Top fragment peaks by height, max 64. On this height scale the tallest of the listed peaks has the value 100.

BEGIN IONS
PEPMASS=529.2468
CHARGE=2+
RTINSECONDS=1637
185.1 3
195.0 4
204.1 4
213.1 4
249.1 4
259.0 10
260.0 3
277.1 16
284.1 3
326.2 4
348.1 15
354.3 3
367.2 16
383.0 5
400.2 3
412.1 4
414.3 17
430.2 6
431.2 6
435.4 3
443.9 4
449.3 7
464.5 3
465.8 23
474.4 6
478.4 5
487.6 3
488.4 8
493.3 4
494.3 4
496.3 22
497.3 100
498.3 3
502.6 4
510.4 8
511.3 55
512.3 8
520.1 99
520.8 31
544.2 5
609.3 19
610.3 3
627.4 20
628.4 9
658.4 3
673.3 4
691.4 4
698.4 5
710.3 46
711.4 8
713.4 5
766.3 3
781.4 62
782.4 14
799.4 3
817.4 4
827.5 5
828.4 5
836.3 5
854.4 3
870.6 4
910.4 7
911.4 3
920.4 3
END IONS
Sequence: M(ox)EATIEYGK (confidence 0.99)
Modified residues: oxidation on M1 | Formula: C45H72N10O17S | Theoretical neutral mass: 1056.4798 Da | Mass error: -0.7 ppm | Bonds covered: 8 of 8 | Order not shown by the fragments: none
Identified fragments:
520.1	p-H2O²⁺
781.4	y7
710.3	y6
496.3	y4
609.3	y5
277.1	b2
367.2	y3
348.1	b3
782.4	y7 13C
259.0	b2-H2O
711.4	y6 13C
449.3	b4
910.4	y8
544.2	b5-H2O
836.3	b7-H2O
673.3	b6-H2O
691.4	b6
204.1	y2
854.4	b7
610.3	y5 13C
911.4	b8

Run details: The peptides come from proteins digested with trypsin. Instrument: LTQ Orbitrap Velos; fragmentation: CID. Fragment tolerance: 0.5 m/z.